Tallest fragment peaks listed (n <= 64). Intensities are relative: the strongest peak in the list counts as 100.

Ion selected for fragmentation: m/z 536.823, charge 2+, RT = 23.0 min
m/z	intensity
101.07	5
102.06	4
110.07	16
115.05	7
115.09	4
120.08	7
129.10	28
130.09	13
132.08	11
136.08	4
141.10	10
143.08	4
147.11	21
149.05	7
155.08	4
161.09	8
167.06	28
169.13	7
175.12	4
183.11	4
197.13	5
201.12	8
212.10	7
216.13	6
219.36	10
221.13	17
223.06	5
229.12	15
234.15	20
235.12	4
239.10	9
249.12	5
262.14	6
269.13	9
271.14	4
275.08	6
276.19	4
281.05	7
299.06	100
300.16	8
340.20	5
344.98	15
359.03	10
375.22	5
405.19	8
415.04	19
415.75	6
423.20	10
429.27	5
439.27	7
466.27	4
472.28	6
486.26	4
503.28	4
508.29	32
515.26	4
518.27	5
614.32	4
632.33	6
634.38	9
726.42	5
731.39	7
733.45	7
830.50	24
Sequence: K(+114.04)PVVSTISK
Conf.: 99%
Alternative assignments: none
PTMs: a diglycine remnant of ubiquitin on K1 | Formula: C47H85N13O15 | Calculated monoisotopic mass: 1071.6288 Da | Explained intensity: 23% | Cleavages seen: 6 of 8 | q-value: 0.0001 | Protein: Cystine/glutamate transporter (SLC7A11, Q9UPY5) | Taxon: Homo sapiens | Stretches of unproven order: V4-T6
Peak labels: y1+ at 147.11, y2+ at 234.15, y6+ at 634.38, y7+ at 733.45, y8+ at 830.50, y8++ at 415.75, b2+ at 340.20, b3+ at 439.27, b6+ at 726.42, y1-H2O+ at 129.10, y1-NH3+ at 130.09, y2-H2O+ at 216.13

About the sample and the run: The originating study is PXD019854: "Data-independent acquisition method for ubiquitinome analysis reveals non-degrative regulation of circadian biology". Organism(s): Homo sapiens. Enzyme used for proteolysis: trypsin. Instrument: Q Exactive; fragmentation: HCD.